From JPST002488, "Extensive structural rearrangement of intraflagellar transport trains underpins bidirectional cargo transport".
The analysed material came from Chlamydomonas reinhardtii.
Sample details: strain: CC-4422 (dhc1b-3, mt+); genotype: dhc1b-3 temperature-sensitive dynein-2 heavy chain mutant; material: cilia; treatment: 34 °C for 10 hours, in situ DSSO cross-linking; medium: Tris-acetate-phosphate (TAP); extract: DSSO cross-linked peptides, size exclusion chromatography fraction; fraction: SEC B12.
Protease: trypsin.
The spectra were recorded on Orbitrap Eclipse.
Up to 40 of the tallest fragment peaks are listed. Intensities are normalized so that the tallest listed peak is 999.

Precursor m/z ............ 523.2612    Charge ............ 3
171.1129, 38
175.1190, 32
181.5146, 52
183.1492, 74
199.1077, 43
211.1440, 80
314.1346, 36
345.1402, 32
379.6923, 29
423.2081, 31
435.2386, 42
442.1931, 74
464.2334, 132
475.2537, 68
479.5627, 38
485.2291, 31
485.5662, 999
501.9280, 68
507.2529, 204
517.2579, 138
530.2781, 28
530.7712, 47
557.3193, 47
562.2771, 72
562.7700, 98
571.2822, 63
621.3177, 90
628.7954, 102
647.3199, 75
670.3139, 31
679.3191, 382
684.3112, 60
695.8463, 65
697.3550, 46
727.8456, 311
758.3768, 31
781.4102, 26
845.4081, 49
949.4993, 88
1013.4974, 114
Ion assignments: 175.12 y(1)+ +R; 435.24 y(3)+ +IM[Oxidation]; 621.32 y(4)+ +W; 758.38 y(5)+ +H; 379.69 y(5)++; 845.41 y(6)+ +S; 423.21 y(6)++; 1013.50 y(8)+ +PA; 507.25 y(8)++; 571.28 y(9)++ +Q; 628.80 y(10)++ +D; 679.32 y(11)++ +T; 727.85 y(12)++ +P; 485.57 y(12)+++; 211.14 b(2)+ +LP; 557.32 y(4)-CH4SO+; 781.41 y(6)-CH4SO+; 949.50 y(8)-CH4SO+; 475.25 y(8)-CH4SO++; 562.28 y(9)-H2O++; 562.77 y(9)-NH3++; 647.32 y(11)-CH4SO++; 670.31 y(11)-H2O++; 695.85 y(12)-CH4SO++; 183.15 a(2)+; 501.93 p-CH4SO+++; 517.26 p-H2O+++; 171.11 internal PT-CO; 199.11 internal PT; 314.13 internal PTD; 345.14 internal TDQ; 442.19 internal PTDQ
Plausible peptides:
1) LPTDQPASHWIM[Oxidation]R, very high, 99%
Modified residues: oxidation on M12
Theoretical neutral mass: 1566.7613 Da
Source protein: AAA+ ATPase domain-containing protein (CHLRE_16g685450v5, A0A2K3CUR8)
Protein positions: 4187-4199
Protein's organism: Chlamydomonas reinhardtii
Neutral mass: 1566.762 Da
Order not shown by the fragments: P6-A7, I11-M12